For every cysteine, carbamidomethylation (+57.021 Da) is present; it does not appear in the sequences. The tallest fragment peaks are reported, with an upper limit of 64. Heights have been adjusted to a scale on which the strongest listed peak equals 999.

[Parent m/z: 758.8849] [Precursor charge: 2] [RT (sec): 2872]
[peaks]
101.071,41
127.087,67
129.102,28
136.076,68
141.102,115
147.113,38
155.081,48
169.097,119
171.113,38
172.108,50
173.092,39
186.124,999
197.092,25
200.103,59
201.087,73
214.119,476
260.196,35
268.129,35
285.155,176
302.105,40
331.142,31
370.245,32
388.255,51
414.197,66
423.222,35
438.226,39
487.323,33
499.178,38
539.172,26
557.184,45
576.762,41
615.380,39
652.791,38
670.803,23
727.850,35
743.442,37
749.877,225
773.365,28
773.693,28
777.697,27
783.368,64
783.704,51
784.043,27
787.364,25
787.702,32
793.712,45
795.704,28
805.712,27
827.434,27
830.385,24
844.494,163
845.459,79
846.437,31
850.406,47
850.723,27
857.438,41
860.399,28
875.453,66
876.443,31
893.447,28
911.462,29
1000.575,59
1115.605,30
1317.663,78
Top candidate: QASDDGVTQQVQIK (99%)
Mods: none | Chemical formula: C62H105N19O25 | Theoretical neutral mass: 1515.7529 Da | Error: +1.5 ppm | Intensity explained: 24% | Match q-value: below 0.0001 | Organism: Liquorilactobacillus hordei | Order not fixed by the main ion series: Q1-A2, S3-D4, G6-V7
Marked peaks:
101.071: a1+
129.102: y1-H2O+
147.113: y1+
172.108: a2+
200.103: b2+
260.196: y2+
370.245: y3-H2O+
388.255: y3+
487.323: y4+
499.178: b5-H2O+
557.184: b6-NH3+
615.380: y5+
743.442: y6+
749.877: p-H2O++
844.494: y7+
1000.575: y9+
1115.605: y10+
1317.663: y12+

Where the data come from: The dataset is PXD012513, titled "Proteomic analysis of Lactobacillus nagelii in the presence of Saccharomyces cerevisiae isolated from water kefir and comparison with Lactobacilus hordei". Conditions of this sample: organism: Liquorilactobacillus hordei; strain: TMW 1.1822; material: whole culture cells; treatment: none (single culture); time: 10 hour; medium: water kefir medium. Digestion: trypsin. The instrument was Q Exactive HF, and the fragmentation method was HCD.